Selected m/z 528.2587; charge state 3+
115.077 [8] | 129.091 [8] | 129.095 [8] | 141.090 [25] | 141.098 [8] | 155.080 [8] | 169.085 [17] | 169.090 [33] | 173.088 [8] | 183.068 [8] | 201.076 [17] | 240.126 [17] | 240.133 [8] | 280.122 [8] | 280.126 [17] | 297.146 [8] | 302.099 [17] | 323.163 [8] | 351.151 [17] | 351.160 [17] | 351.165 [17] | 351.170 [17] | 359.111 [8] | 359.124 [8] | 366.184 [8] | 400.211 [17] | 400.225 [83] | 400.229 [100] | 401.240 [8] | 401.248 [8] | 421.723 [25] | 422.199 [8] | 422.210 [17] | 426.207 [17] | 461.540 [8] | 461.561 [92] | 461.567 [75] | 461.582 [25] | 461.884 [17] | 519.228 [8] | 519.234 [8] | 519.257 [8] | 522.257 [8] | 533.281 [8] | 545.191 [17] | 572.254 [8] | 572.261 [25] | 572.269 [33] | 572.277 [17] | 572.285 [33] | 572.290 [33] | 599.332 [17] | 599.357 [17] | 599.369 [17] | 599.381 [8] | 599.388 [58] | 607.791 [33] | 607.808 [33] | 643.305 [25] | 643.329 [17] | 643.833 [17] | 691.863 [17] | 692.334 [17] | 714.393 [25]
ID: EAPAAGEDGADAKPQR
Posterior probability: 90%
Modified residues: none
Molecular formula: C64H103N21O26
Matched intensity: 31%
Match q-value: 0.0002
Observed mass: 1581.754 Da
Residues the ladder does not order: E1-A2, G6-D8, G9-A10, A12-K13, P14-R16
Peaks accounted for:
115.077 [8] (?) | 129.091 [8] (?) | 129.095 [8] (?) | 141.090 [25] (?) | 141.098 [8] (?) | 155.080 [8] (?) | 169.085 [17] (?) | 169.090 [33] (?) | 173.088 [8] (a2+) | 183.068 [8] (?) | 201.076 [17] (?) | 240.126 [17] (?) | 240.133 [8] (internal-APA) | 280.122 [8] (?) | 280.126 [17] (b3-H2O+) | 297.146 [8] (?) | 302.099 [17] (?) | 323.163 [8] (?) | 351.151 [17] (?) | 351.160 [17] (?) | 351.165 [17] (b4-H2O+) | 351.170 [17] (?) | 359.111 [8] (?) | 359.124 [8] (?) | 366.184 [8] (?) | 400.211 [17] (?) | 400.225 [83] (?) | 400.229 [100] (y3+) | 401.240 [8] (?) | 401.248 [8] (?) | 421.723 [25] (y8++) | 422.199 [8] (b5-H2O+) | 422.210 [17] (?) | 426.207 [17] (?) | 461.540 [8] (?) | 461.561 [92] (y14+++) | 461.567 [75] (?) | 461.582 [25] (?) | 461.884 [17] (?) | 519.228 [8] (?) | 519.234 [8] (?) | 519.257 [8] (?) | 522.257 [8] (parent-H2O+++) | 533.281 [8] (?) | 545.191 [17] (?) | 572.254 [8] (?) | 572.261 [25] (?) | 572.269 [33] (y11++) | 572.277 [17] (?) | 572.285 [33] (?) | 572.290 [33] (?) | 599.332 [17] (?) | 599.357 [17] (y5+) | 599.369 [17] (?) | 599.381 [8] (?) | 599.388 [58] (?) | 607.791 [33] (y12++) | 607.808 [33] (?) | 643.305 [25] (y13++) | 643.329 [17] (?) | 643.833 [17] (?) | 691.863 [17] (?) | 692.334 [17] (?) | 714.393 [25] (y6+)

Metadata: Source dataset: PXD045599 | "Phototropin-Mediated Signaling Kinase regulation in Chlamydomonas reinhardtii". Sample species: Chlamydomonas reinhardtii. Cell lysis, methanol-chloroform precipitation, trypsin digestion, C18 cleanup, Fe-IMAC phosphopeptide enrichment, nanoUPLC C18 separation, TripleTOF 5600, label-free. The enzyme used for digestion was trypsin. Analysis was carried out on TripleTOF 5600.